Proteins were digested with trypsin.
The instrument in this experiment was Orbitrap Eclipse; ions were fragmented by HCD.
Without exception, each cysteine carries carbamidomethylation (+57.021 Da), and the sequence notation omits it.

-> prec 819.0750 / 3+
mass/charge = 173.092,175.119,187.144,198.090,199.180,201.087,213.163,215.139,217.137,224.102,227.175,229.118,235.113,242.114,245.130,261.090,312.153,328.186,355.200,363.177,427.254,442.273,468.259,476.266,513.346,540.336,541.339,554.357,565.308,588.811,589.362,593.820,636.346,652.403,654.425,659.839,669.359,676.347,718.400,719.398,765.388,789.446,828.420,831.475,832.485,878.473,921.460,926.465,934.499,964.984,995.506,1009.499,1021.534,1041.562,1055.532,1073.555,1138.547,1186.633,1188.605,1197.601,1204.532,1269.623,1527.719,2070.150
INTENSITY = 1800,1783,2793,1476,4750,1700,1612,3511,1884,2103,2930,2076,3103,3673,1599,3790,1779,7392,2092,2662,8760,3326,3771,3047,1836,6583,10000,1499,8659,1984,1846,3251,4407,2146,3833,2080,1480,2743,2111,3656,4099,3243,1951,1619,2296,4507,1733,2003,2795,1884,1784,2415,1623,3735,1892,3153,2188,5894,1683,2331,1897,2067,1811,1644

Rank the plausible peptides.
LIGDTPIDTFLMEMLEAPHQLA
Confidence in the match: 99%

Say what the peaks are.
y5	565.308
b11	1186.633
a2	199.180
y8	878.473
y6	636.346
y7	765.388
y4	468.259
b10	1073.555
b2	227.175
int PHQ	363.177
y10	1138.547
b10-H2O	1055.532